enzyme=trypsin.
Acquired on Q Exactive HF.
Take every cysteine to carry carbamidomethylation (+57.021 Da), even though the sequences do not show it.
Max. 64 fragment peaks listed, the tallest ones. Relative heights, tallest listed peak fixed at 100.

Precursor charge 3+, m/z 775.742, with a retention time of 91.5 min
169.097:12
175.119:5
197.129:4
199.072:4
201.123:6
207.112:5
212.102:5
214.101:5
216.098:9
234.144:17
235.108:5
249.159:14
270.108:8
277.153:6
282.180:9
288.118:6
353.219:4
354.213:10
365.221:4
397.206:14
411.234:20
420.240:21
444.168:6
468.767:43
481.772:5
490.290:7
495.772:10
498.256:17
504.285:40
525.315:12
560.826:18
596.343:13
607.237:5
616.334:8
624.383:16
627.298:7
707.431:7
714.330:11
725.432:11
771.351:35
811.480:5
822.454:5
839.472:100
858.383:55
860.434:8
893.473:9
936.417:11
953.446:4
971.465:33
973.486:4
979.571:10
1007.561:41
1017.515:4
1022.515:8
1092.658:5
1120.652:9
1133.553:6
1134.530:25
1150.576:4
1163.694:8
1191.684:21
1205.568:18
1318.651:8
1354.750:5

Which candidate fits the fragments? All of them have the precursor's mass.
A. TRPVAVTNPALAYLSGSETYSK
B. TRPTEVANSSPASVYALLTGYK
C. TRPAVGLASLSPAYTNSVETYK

TRPVAVTNPALAYLSGSETYSK, labeled A. Matches (b and y ions) = 24 for A, 0 for B and 2 for C.

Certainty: very high
Peak labels:
- 169.097: internal PA
- 197.129: internal PV
- 201.123: internal VT
- 207.112: internal AY-28
- 212.102: internal NP
- 216.098: internal TN
- 234.144: y2
- 235.108: internal AY
- 249.159: internal YL-28
- 277.153: internal YL
- 282.180: internal PAL
- 353.219: internal PALA
- 354.213: b7-18^2+
- 397.206: y3
- 411.234: b8-18^2+
- 420.240: b8^2+
- 468.767: b9^2+
- 495.772: b10-17^2+
- 498.256: y4
- 504.285: b10^2+
- 525.315: b5
- 560.826: b11^2+
- 596.343: b12^2+
- 624.383: b6
- 627.298: y5
- 714.330: y6
- 725.432: b7
- 771.351: y7
- 811.480: a8
- 822.454: b8-17
- 839.472: b8
- 858.383: y8
- 971.465: y9
- 979.571: a10
- 1007.561: b10
- 1092.658: a11
- 1120.652: b11
- 1134.530: y10
- 1163.694: a12
- 1191.684: b12
- 1205.568: y11
- 1318.651: y12
- 1354.750: b13